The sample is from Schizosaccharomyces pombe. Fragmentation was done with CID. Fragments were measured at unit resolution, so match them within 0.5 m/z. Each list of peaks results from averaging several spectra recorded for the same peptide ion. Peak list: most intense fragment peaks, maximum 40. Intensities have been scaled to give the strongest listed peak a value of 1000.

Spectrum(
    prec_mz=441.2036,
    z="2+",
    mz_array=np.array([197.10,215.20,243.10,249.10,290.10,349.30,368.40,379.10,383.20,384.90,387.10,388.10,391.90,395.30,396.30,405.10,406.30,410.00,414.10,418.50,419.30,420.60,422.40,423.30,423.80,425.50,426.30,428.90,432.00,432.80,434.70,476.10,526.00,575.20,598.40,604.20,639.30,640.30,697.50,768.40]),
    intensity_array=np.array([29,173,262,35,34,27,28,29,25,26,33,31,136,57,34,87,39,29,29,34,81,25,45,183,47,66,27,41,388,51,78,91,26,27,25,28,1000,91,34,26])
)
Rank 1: LEYGEDR (prob. 0.98)
Modifications: none | Elemental formula: C37H56N10O15 | Calculated mass: 880.3927 Da | Matched intensity: 60% | Cleavages seen: 5 of 6 | Residues whose order the peaks leave open: D6-R7
Marked peaks: 639.30 y(5) | 432.00 precursor-H2O^2+ | 243.10 b(2) | 215.20 a(2) | 476.10 y(4) | 640.30 y(5) 13C | 419.30 y(3) | 290.10 y(2) | 768.40 y(6)